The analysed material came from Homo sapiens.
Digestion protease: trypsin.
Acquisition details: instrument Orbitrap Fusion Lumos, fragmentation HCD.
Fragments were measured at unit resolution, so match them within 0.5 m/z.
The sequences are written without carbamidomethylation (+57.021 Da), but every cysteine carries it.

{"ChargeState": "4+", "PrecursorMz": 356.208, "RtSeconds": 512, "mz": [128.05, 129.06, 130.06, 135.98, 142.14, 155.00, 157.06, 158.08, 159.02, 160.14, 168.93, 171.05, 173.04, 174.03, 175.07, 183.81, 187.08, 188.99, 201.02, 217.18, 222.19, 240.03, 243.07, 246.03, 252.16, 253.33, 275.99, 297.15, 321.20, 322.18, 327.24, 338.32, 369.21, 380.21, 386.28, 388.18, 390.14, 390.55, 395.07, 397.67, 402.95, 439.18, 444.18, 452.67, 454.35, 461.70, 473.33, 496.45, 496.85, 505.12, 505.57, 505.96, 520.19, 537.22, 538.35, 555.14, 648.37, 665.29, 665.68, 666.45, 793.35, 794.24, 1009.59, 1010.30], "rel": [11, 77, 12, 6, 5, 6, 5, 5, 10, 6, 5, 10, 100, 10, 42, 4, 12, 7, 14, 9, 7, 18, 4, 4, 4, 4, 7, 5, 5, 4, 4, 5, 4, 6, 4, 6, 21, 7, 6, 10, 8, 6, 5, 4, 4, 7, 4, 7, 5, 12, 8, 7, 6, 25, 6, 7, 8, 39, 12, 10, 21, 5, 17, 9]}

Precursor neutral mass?
Mass (neutral) 1420.803 Da, computed as (m/z − 1.00728) × 4.

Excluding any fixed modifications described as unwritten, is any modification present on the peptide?
No modifications to list.

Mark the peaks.
y1-18: 157.06
y1: 175.07
a2: 187.08
y3: 390.14
y6^2: 397.67
y7^2: 461.70
y8^2: 505.12
y4-17: 520.19
y4: 537.22
y4 iso1: 538.35
y5: 665.29
y6: 793.35
y6 iso1: 794.24
y8: 1009.59

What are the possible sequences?
1. ITVVSEKQFSKR (confidence 0.99)

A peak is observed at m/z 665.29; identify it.
Identity of m/z 665.29: y5 - the last 5 residues (QFSKR), charge 1+.

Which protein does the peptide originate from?
Ribosomal protein eL22-like (RPL22L1, Q6P5R6), residues 64 to 75.

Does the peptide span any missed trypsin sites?
The count is 2, after K7 and K11.

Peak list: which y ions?
y1, y3, y4, y5, y6, y7 and y8.